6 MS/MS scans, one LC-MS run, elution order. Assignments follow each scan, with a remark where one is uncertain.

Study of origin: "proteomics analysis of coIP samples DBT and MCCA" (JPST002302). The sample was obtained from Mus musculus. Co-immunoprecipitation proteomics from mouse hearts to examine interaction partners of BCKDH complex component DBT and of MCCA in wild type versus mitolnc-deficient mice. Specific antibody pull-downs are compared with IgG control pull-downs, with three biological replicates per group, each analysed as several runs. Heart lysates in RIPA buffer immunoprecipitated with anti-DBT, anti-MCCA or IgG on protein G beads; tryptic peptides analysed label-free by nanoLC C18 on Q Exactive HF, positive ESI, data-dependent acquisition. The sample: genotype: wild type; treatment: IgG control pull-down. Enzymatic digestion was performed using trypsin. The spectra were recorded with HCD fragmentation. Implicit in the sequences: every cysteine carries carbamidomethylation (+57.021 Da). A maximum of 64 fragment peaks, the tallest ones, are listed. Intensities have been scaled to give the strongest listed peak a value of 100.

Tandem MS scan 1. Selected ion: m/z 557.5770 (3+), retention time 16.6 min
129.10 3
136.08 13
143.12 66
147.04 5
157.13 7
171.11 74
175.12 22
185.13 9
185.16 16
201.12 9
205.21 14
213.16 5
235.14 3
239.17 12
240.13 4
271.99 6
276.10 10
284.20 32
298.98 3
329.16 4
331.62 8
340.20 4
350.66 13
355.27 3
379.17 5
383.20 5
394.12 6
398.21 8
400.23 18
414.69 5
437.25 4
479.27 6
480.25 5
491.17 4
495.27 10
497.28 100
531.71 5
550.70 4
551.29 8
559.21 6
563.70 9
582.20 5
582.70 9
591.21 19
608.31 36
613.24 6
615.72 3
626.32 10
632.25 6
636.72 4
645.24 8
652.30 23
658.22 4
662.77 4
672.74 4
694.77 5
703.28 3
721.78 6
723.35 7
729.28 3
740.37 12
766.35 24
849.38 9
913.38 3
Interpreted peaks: no ion series assigned
Possible identities: unassigned
Precursor neutral mass: 1669.709 Da

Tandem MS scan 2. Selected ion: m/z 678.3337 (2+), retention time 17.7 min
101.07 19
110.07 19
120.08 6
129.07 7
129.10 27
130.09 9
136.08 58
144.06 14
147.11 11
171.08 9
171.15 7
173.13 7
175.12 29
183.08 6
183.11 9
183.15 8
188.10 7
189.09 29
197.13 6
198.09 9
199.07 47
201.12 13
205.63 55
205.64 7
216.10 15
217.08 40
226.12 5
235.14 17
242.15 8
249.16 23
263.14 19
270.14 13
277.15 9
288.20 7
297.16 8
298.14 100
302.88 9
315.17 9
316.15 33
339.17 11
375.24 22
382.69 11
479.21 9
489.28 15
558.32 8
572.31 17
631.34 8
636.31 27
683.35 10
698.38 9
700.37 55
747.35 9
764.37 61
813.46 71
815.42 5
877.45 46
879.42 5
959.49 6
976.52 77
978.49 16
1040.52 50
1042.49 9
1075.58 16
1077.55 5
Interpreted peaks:
y1 +R	175.12
y2 +L	288.20
y3 +S	375.24
y4 +N	489.28
y5 +M(+15.99)	636.31
y6 +Q	764.37
y6++	382.69
y7 +L	877.45
y8 +Y	1040.52
b2 +(+42.01)-SS	217.08
b3 +V	316.15
b4 +Y	479.21
y5-CH4SO	572.31
y6-CH4SO	700.37
y6-NH3	747.35
y7-CH4SO	813.46
y8-CH4SO	976.52
y9-CH4SO	1075.58
b2-H2O	199.07
b3-H2O	298.14
a2	189.09
internal SL-CO	173.13
internal SL-H2O	183.11
internal SL	201.12
internal VY-CO	235.14
internal LQ	242.15
internal YL-CO	249.16
internal VY	263.14
internal YL	277.15
internal NSL-H2O	297.16
internal NSL	315.17
imm Q	101.07
imm Y	136.08
Possible identities:
- (+42.01)-SSVYLQM(+15.99)NSLR: probable, 85%
- anything else: outside chance, 15%
Explained intensity: 74%; Precursor neutral mass: 1354.653 Da

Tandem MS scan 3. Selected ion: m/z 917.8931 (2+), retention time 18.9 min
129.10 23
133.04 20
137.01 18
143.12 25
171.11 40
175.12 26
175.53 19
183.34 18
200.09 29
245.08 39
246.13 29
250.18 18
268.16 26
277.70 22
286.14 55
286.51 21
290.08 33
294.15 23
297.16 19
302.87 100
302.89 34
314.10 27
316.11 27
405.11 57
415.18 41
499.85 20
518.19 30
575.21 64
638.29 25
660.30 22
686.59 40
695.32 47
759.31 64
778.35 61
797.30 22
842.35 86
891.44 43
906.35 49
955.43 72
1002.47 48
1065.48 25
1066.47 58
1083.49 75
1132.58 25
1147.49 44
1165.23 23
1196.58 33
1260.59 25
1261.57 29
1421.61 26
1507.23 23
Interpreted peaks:
y7	759.31
y8 +M(+15.99)	906.35
y10 +QI	1147.49
b2 +VA	171.11
b3 +D	286.14
b4 +E	415.18
b5 +C	575.21
y1-H2O	129.10
y8-CH4SO	842.35
y9-CH4SO	955.43
y10-CH4SO	1083.49
y11-CH4SO	1196.58
a2	143.12
internal ADE	316.11
internal DEC	405.11
internal DECI	518.19
imm C(cam)	133.04
Possible identities:
- VADECIQIM(+15.99)GGM(+31.99)GFMK: outside chance, 20%
- VADECIQIM(+15.99)GGMGFM(+31.99)K: outside chance, 20%
- anything else: uncertain, 60%
Precursor neutral mass: 1833.772 Da

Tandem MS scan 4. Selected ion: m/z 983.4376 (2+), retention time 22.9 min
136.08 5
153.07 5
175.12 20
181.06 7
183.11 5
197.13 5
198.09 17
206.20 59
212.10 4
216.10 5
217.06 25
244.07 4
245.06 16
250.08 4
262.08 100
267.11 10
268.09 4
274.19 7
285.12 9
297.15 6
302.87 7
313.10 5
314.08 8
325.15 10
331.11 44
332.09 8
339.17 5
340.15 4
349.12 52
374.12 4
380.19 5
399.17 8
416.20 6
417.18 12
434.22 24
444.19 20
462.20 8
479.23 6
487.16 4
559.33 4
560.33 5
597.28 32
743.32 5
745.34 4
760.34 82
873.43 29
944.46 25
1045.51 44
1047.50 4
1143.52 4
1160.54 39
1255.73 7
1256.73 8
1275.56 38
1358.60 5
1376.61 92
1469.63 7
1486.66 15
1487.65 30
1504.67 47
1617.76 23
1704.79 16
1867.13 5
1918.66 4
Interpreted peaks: no ion series assigned
Possible identities: none found
Precursor neutral mass: 1964.861 Da

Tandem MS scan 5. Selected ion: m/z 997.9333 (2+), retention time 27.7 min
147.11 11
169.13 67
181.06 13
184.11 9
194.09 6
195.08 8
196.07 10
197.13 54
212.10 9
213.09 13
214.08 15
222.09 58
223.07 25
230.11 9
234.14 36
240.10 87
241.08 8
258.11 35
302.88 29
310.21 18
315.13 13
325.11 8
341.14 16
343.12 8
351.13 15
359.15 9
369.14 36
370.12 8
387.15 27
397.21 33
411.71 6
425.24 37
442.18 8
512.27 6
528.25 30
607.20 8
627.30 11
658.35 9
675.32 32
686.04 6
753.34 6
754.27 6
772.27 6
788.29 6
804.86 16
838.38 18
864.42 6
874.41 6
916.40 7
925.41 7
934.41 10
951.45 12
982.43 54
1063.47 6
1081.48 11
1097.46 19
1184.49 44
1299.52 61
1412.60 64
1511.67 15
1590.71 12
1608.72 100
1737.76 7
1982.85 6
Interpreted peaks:
y1 +K	147.11
y2 +S	234.14
y3 +Y	397.21
y4 +M	528.25
y5 +F	675.32
y6 +Y	838.38
y7 +S	925.41
y8 +G	982.43
y9 +D	1097.46
y10 +S	1184.49
y11 +D	1299.52
y12 +L	1412.60
y13 +V	1511.67
y14 +P	1608.72
y14++	804.86
y15 +E	1737.76
b2 +(+42.01)-NT	258.11
b3 +E	387.15
y14-H2O	1590.71
b2-H2O	240.10
b2-NH3	241.08
b3-H2O	369.14
b3-NH3	370.12
a2	230.11
a3	359.15
internal PV-CO	169.13
internal PV	197.13
internal PVL	310.21
internal PVLD	425.24
internal YFM	442.18
internal PVLDS	512.27
internal PVLDSD	627.30
Possible identities:
- (+42.01)-NTEPVLDSDGSYFMYSK: probable, 85%
- anything else: outside chance, 15%
Explained intensity: 72%; Precursor neutral mass: 1993.852 Da

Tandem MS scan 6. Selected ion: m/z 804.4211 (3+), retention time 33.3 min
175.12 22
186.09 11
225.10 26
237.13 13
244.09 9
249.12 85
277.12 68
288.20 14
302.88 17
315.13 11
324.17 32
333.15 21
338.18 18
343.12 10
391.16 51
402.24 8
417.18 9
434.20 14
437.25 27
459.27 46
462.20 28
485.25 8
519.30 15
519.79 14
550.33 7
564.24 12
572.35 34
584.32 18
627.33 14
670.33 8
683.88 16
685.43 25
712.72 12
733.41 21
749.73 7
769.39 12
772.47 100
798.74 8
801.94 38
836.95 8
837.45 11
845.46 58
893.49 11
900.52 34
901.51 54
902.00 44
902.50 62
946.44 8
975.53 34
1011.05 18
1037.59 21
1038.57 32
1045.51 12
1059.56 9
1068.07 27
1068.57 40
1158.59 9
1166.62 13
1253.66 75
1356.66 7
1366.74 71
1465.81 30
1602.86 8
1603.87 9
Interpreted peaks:
y1 +R	175.12
y2 +I	288.20
y3 +N	402.24
y4 +G	459.27
y5 +L	572.35
y6 +L	685.43
y7 +S	772.47
y8 +Q	900.52
y9 +H	1037.59
y9++	519.30
y10 +Q(+0.98)	1166.62
y11 +S	1253.66
y11++	627.33
y12 +I	1366.74
y12++	683.88
y13 +V	1465.81
y13++	733.41
y14 +H	1602.86
y14++	801.94
y15++ +S	845.46
y16++ +L	902.00
y17++ +F	975.53
y18++ +A	1011.05
y19++ +N	1068.07
b2 +FE	277.12
b3 +N	391.16
b4 +A	462.20
b8	946.44
b9 +V	1045.51
b10 +I	1158.59
y15-NH3++	836.95
y16-NH3++	893.49
y19-NH3++	1059.56
b12-H2O	1356.66
a2	249.12
a4	434.20
precursor-NH3+++	798.74
internal NA	186.09
internal SH	225.10
internal HV	237.13
internal EN	244.09
internal ENA	315.13
internal SHV	324.17
internal NAF	333.15
internal LSH	338.18
internal LSHV	437.25
internal FLSH	485.25
y15-NH3++ isotope	837.45
y16++ isotope	902.50
y19++ isotope	1068.57
y14 isotope	1603.87
Possible identities:
- FENAFLSHVISQ(+0.98)HQSLLGNIR: probable, 85%
- FENAFLSHVISQHQ(+0.98)SLLGNIR: outside chance, 15%
Explained intensity: 87%; Precursor neutral mass: 2410.241 Da